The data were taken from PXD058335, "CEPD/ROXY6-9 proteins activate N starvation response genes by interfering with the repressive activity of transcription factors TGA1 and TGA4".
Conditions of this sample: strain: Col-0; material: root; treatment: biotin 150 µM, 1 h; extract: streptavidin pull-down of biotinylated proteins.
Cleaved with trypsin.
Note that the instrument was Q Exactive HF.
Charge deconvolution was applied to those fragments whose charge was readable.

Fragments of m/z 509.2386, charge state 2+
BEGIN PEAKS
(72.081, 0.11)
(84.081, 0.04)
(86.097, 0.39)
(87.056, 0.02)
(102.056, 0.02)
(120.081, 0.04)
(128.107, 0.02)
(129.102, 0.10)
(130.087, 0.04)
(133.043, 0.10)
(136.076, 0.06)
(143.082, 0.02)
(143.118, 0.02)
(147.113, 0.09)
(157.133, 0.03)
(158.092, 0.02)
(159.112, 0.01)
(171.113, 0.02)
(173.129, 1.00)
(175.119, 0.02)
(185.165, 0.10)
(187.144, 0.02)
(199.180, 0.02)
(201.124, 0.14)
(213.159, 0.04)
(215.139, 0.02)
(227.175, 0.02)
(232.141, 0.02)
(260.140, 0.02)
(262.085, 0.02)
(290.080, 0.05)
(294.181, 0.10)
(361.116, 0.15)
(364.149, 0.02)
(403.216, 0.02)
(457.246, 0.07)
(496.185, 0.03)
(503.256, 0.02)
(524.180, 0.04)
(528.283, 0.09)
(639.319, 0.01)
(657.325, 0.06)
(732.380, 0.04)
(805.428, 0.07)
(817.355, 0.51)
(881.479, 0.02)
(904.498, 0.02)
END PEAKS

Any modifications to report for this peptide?
Yes. To be listed: carbamidomethylation on C3.

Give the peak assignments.
147.113 [y1], 294.181 [y2], 457.246 [y3], 528.283 [y4], 657.325 [y5], 817.355 [y6], 201.124 [b2], 129.102 [y1-H2O], 130.087 [y1-NH3], 639.319 [y5-H2O], 173.129 [a2], 262.085 [C(cam)E-CO internal], 290.080 [C(cam)E internal], 361.116 [C(cam)EA internal], 364.149 [EAY internal], 524.180 [C(cam)EAY internal], 84.081 [K-NH3 immonium], 86.097 [L/I immonium], 102.056 [E immonium], 120.081 [F immonium], 133.043 [C(cam) immonium], 136.076 [Y immonium]

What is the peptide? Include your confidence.
SIC(cam)EAYFK, 0.99

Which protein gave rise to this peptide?
tRNA (adenine(58)-N(1))-methyltransferase non-catalytic subunit TRM6 (AXX17_At2g43340, A0A178VXI6), residues 178 to 185; it is shared, with other genes numbering 1.

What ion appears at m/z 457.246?
m/z 457.246 is y3: the last 3 residues (YFK), charge 1+.

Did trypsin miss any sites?
No.

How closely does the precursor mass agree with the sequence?
That is an error of -1.1 ppm, since the calculated m/z is 509.2391.